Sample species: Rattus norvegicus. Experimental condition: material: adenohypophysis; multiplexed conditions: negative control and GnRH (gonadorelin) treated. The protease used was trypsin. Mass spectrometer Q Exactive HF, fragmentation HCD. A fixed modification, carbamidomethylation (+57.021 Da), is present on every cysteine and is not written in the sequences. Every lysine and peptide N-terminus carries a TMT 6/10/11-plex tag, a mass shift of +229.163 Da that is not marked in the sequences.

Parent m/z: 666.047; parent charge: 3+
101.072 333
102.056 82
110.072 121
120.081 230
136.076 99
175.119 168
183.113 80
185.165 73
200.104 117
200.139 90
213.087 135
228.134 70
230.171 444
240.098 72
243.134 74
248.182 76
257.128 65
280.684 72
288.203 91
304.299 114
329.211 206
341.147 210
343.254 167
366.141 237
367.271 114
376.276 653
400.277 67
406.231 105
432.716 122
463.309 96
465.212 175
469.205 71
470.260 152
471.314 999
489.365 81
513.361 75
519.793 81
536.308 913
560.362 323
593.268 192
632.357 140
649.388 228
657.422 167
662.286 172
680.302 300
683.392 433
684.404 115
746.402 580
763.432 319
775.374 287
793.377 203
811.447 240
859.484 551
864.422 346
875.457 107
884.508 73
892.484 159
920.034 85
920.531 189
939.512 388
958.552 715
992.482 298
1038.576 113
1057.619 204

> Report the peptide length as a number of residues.
15 residues.

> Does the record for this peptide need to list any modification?
None to report.

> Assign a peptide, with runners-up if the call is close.
LQPDQQVVINCAIIR - 99%

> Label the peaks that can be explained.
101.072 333 Q immonium
102.056 82 ?
110.072 121 ?
120.081 230 ?
136.076 99 ?
175.119 168 y1
183.113 80 ?
185.165 73 ?
200.104 117 ?
200.139 90 ?
213.087 135 ?
228.134 70 ?
230.171 444 cleaved tag
240.098 72 ?
243.134 74 ?
248.182 76 ?
257.128 65 ?
280.684 72 ?
288.203 91 y2
304.299 114 ?
329.211 206 ?
341.147 210 internal QPD
343.254 167 b1
366.141 237 ?
367.271 114 ?
376.276 653 ?
400.277 67 ?
406.231 105 ?
432.716 122 ?
463.309 96 ?
465.212 175 ?
469.205 71 internal QPDQ
470.260 152 ?
471.314 999 b2
489.365 81 ?
513.361 75 ?
519.793 81 ?
536.308 913 ?
560.362 323 ?
593.268 192 ?
632.357 140 y5
649.388 228 ?
657.422 167 ?
662.286 172 ?
680.302 300 ?
683.392 433 b4
684.404 115 ?
746.402 580 y6
763.432 319 ?
775.374 287 ?
793.377 203 ?
811.447 240 b5
859.484 551 y7
864.422 346 ?
875.457 107 ?
884.508 73 ?
892.484 159 ?
920.034 85 ?
920.531 189 ?
939.512 388 b6
958.552 715 y8
992.482 298 ?
1038.576 113 b7
1057.619 204 y9